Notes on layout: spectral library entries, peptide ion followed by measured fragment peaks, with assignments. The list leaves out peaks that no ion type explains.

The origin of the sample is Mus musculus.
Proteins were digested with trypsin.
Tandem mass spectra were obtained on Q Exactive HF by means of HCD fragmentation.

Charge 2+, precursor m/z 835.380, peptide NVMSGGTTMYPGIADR
136.075(3) Imm-Y
175.118(31) y1
186.123(100) a2
187.070(3) int(AD)
191.084(3) int(MS-CO)
214.117(66) b2
219.078(6) int(MS)
290.144(3) y2
328.131(3) b3-NH3
339.201(4) int(PGIA)
345.157(19) b3
361.181(9) y3
432.190(3) b4
531.286(5) y5
611.312(6) y6-NH3
628.339(67) y6
791.402(30) y7
922.440(20) y8
1023.488(24) y9
1124.533(11) y10
1181.546(14) y11
1238.578(30) y12
1307.598(5) y13-H2O
1325.609(51) y13
1438.632(3) y14-H2O
1456.650(27) y14
Estimated probability: 99%

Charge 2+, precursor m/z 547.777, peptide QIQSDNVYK
129.102(86) y1-H2O
130.086(52) y1-NH3
136.075(100) Imm-Y
147.112(99) y1
202.081(17) int(DN-CO)
214.154(76) a2
224.138(20) b2-H2O
225.121(16) b2-NH3
230.076(10) int(DN)
242.148(17) b2
310.174(67) y2
352.194(11) b3-H2O
353.180(26) b3-NH3
416.175(15) int(SDNV)
418.200(22) y7-H2O^2
523.284(17) y4
538.770(46) p-H2O^2
554.252(9) b5-H2O
668.297(49) b6-H2O
725.344(54) y6
767.365(28) b7-H2O
835.388(17) y7-H2O
836.376(49) y7-NH3
853.402(39) y7
Estimated probability: 99%

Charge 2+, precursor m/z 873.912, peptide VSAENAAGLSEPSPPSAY
136.075(15) Imm-Y
159.076(3) int(SA)
167.081(4) int(PS-H2O)
182.081(4) y1
185.091(5) int(PS)
186.086(4) int(NA)
195.112(2) int(PP)
201.122(3) int(LS)
217.081(2) int(SE)
240.134(3) b3-H2O
242.149(3) int(AGL)
253.117(3) y2
264.133(6) int(PSP-H2O)
282.143(10) int(PSP)
353.181(7) int(PPSA)
386.165(4) int(AENA)
437.200(11) y4
501.236(3) b5
516.244(3) y5-H2O
534.253(100) y5
555.240(5) b6-NH3
572.265(4) b6
625.292(2) b7-H2O
626.274(3) b7-NH3
643.304(5) b7
700.325(4) b8
718.337(13) y7
813.414(4) b9
1029.481(3) b11
1196.552(4) b13-NH3
Estimated probability: 99%

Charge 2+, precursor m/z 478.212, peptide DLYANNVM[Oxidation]
136.075(56) Imm-Y
166.052(68) y1
186.086(5) int(AN)
186.123(3) int(NV-CO)
201.122(100) a2
214.117(3) int(NV)
229.092(9) int(NN)
229.117(17) b2
265.120(14) y2
300.129(7) int(ANN)
328.160(5) int(NNV)
392.179(8) b3
399.197(4) int(ANNV)
500.248(3) y5-CH4SO
674.276(3) b6-NH3
Estimated probability: 95%